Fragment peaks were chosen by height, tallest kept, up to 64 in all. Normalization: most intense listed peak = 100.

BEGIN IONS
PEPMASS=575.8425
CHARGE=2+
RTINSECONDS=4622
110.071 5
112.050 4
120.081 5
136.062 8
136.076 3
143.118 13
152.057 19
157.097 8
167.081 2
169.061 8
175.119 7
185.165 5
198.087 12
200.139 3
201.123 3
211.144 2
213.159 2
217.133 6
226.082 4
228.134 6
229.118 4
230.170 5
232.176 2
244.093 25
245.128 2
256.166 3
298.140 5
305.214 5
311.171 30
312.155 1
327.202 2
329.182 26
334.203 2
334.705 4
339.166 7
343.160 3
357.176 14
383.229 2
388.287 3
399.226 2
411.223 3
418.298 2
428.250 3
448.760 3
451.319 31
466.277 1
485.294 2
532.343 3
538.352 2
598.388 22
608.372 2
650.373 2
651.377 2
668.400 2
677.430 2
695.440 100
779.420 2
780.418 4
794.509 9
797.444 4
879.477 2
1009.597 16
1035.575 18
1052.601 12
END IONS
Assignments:
y1: 451.319
y2: 598.388
y3: 695.440
y4: 794.509
b3: 244.093
b4: 357.176
y3-18: 677.430
b2-18: 169.061
b3-18: 226.082
b4-18: 339.166
a4: 329.182
int IV-28: 185.165
int IV: 213.159
int PF-28: 217.133
int GGI: 228.134
int PF: 245.128
int GGIV: 327.202
Imm-F: 120.081
whole tag: 305.214
Best hit: EGGIVPFK(tmtpro)
Match probability: 0.99
Mods: a TMTpro tag on K8; Molecular formula: C48[13C]7H88N10[15N]2O14; Monoisotopic mass: 1149.6718 Da; Precursor mass error: -1.2 ppm; Cleavages seen: 5 of 7; Observed mass: 1149.670 Da

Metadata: The specimen is from Rattus norvegicus. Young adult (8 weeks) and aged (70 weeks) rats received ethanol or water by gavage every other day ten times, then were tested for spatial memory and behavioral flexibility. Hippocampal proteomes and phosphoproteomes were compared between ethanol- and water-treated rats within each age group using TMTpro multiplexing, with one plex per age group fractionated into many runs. Hippocampus homogenized in 8 M urea/HEPES by sonication, reduced with TCEP, alkylated with iodoacetamide, trypsin digested; TMTpro labelled, fractionated, phosphopeptides enriched for phospho runs; analysed on Q Exactive HF. The sample: material: hippocampus; time: young adult (8 weeks old at start); extract: phosphopeptide enrichment; tmt mix: ethanol gavage and water gavage rats; fraction: 10. Protease: trypsin. The experiment used Q Exactive HF as its mass spectrometer.